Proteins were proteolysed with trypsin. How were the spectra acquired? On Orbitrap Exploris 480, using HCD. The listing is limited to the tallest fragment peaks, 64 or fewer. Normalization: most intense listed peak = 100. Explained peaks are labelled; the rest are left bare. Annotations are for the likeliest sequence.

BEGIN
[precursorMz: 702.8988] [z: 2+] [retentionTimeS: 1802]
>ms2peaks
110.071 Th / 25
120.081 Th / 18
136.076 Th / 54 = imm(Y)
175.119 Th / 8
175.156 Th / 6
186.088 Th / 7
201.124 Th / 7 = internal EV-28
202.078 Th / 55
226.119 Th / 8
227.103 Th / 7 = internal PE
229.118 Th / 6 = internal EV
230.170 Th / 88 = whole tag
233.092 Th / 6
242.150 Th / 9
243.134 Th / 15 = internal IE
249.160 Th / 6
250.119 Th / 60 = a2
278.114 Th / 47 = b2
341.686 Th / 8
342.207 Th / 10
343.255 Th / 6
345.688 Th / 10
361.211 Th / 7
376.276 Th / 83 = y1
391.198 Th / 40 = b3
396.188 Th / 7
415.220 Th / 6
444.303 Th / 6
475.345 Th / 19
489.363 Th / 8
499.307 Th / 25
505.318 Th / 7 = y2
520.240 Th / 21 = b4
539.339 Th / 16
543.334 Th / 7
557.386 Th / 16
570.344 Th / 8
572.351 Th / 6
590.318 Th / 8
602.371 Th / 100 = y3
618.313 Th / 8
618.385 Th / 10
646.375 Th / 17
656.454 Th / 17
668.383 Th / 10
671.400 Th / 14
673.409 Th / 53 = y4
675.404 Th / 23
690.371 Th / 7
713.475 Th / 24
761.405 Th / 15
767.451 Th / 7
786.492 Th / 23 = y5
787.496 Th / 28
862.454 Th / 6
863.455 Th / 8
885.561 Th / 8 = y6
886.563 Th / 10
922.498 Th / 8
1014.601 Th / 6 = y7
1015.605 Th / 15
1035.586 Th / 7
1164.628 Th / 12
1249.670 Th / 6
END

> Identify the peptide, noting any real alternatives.
NYIEVIAPEK(+229.16), 0.99

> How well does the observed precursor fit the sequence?
That is an error of -2.3 ppm, since the calculated m/z is 702.9004.